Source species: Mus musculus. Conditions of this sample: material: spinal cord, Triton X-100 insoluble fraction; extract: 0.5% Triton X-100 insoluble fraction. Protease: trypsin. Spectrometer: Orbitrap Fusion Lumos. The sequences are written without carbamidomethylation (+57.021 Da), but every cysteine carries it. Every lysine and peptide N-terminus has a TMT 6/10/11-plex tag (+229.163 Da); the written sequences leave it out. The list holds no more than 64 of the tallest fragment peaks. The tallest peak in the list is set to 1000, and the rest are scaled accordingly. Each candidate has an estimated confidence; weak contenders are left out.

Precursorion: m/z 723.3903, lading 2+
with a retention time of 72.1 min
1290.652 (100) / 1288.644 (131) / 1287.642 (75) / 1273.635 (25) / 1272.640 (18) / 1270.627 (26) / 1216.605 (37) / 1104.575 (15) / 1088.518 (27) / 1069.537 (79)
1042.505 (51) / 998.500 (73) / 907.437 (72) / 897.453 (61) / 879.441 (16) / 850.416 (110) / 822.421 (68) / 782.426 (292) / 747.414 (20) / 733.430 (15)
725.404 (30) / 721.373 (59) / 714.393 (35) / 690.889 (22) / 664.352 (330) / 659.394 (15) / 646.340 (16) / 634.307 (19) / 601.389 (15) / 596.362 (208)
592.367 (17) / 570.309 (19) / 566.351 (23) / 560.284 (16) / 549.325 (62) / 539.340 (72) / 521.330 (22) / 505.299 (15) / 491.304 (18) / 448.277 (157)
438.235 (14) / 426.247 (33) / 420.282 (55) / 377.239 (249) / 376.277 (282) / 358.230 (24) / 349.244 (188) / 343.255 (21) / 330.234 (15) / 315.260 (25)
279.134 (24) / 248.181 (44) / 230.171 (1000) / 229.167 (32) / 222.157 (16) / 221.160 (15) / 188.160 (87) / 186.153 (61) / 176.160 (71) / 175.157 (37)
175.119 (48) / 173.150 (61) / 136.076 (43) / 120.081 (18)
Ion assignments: 376.277 is y1 +K; 539.340 is y2 +Y; 596.362 is y3 +G; 725.404 is y4 +E; 782.426 is y5 +G; 897.453 is y6 +D; 998.500 is y7 +T; 1069.537 is y8 +A; 377.239 is b1 +F; 448.277 is b2 +A; 549.325 is b3 +T; 664.352 is b4 +D; 721.373 is b5 +G; 850.416 is b6 +E; 907.437 is b7 +G; 879.441 is y6-H2O; 646.340 is b4-H2O; 349.244 is a1; 420.282 is a2; 521.330 is a3; 822.421 is a6; 120.081 is immonium F; 136.076 is immonium Y; 230.171 is tag ion
Suggested sequence: FATDGEGYK
Confidence: 0.90
Mods: only the fixed ones; Error: +3.9 ppm; Explained intensity: 72%; Backbone bonds with an ion: 8 of 8; Order taken from the database: none